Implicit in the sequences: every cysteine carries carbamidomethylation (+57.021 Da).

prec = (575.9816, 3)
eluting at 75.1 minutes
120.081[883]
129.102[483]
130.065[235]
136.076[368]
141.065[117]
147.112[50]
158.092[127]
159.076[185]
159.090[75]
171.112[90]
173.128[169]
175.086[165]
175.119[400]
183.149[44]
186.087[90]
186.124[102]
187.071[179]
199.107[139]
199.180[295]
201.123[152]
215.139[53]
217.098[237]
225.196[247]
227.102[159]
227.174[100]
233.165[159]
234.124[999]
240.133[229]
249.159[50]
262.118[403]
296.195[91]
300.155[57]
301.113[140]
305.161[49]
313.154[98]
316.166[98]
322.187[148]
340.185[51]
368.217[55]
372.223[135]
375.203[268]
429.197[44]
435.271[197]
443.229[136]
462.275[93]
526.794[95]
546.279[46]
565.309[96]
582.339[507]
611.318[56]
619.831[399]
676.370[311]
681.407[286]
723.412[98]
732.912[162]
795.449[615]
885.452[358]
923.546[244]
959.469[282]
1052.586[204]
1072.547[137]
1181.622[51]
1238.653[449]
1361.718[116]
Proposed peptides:
  NFIIGEEKNVFLFR - 0.99
Modifications: none
Formula: C82H124N20O21
Precursor mass error: -1.2 ppm
Explained intensity: 61%
Backbone bonds with an ion: 12 of 13
Protein match: SAM-dependent MTase RsmB/NOP-type domain-containing protein (DPMN_169396, A0A9D4IC68)
Residues: 144-157
Peak annotations:
120.081  immonium F
158.092  y1-NH3+
159.076  internal GE-CO
171.112  internal IG
175.119  y1+
187.071  internal GE
199.180  internal II-CO
227.174  internal II
234.124  a2+
262.118  b2+
300.155  internal IGE
305.161  y2-NH3+
322.187  y2+
375.203  b3+
429.197  internal IGEE
435.271  y3+
462.275  y7++
526.794  y8++
565.309  y4-NH3+
582.339  y4+
611.318  y10-NH3++
619.831  y10++
676.370  y11++
681.407  y5+
732.912  y12++
795.449  y6+
923.546  y7+
1052.586  y8+
1181.622  y9+
1238.653  y10+

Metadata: Species of origin: Dreissena polymorpha. Digestion enzyme: trypsin. Data acquired on Q Exactive.